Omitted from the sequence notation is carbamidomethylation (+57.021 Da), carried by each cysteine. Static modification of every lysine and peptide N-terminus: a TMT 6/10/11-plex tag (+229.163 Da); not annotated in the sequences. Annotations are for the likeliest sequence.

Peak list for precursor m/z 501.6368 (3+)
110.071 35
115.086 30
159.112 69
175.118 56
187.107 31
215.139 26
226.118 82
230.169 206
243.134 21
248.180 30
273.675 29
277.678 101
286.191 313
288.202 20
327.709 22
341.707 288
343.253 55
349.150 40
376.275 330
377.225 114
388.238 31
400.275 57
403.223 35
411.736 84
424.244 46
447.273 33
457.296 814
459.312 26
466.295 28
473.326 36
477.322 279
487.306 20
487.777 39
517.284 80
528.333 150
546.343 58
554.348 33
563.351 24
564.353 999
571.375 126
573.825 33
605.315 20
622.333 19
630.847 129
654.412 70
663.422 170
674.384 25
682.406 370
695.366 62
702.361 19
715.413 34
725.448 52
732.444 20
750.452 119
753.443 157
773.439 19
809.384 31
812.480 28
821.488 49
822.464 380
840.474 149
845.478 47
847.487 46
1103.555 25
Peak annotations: 376.275 = y1 | 477.322 = y2 | 564.353 = y3 | 663.422 = y4 | 750.452 = y5 | 821.488 = y6 | 343.253 = b1 | 400.275 = b2 | 457.296 = b3 | 554.348 = b4 | 682.406 = b5 | 753.443 = b6 | 840.474 = b7 | 459.312 = y2-18 | 546.343 = y3-18 | 273.675 = y3-18^2 | 732.444 = y5-18 | 822.464 = b7-18 | 654.412 = a5 | 725.448 = a6 | 812.480 = a7 | 159.112 = internal SV-28 | 187.107 = internal SV | 226.118 = internal PQ | 230.169 = whole tag
Sequence: LGGPQASVSTK
Confidence: 99%
PTMs: only the fixed ones | Molecular formula: C60[13C]8H117N15[15N]2O20 | Intensity explained: 66% | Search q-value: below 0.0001 | Source protein: Peroxisomal 2,4-dienoyl-CoA reductase [(3E)-enoyl-CoA-producing] (DECR2, A0ABI7WN30) | Protein positions: 197-207 | Residues the ladder does not order: none

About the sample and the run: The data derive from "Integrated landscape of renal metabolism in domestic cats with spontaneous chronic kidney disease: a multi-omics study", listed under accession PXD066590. Sample organism: Felis catus. Recorded for this sample: material: kidney cortex. Proteolytic enzyme: trypsin. Data were collected on Orbitrap Fusion Lumos.